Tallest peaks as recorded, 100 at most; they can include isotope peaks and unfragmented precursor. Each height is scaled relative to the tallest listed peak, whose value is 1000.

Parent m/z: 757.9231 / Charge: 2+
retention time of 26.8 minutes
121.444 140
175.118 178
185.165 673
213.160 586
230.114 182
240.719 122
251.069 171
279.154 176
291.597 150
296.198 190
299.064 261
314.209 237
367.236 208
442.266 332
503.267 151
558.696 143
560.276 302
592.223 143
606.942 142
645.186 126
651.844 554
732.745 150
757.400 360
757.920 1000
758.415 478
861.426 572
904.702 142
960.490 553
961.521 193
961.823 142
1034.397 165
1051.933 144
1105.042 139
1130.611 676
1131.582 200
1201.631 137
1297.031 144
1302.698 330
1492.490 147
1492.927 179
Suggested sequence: LVTAGIVENEWKR (confident)
Modified residues: none
Molecular formula: C68H111N19O20
Source protein: B-lymphocyte antigen CD20 (Ms4a1, P19437)
Location: 200-212
Precursor neutral mass: 1513.832 Da
Order not shown by the fragments: L1-V2, E8-K12
Annotation:
y1 175.12
a2 185.17
b2 213.16
TAG internal 230.11
b3-H2O 296.20
b3 314.21
b4-H2O 367.24
b5 442.27
y11++ 651.84
p++ 757.92
p++ iso1 758.42
y6 861.43
y7 960.49
y9 1130.61
y10 1201.63
y11 1302.70

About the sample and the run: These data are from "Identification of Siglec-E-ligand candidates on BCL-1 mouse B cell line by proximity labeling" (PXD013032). Sample: Mus musculus. Sample details: strain: BCL-1; material: B cell line cells; treatment: Siglec-E-Fc bait; extract: streptavidin-enriched biotinylated proteins; fraction: gel area 5. Enzyme: trypsin. Fragment spectra were generated by HCD and measured on Orbitrap Fusion.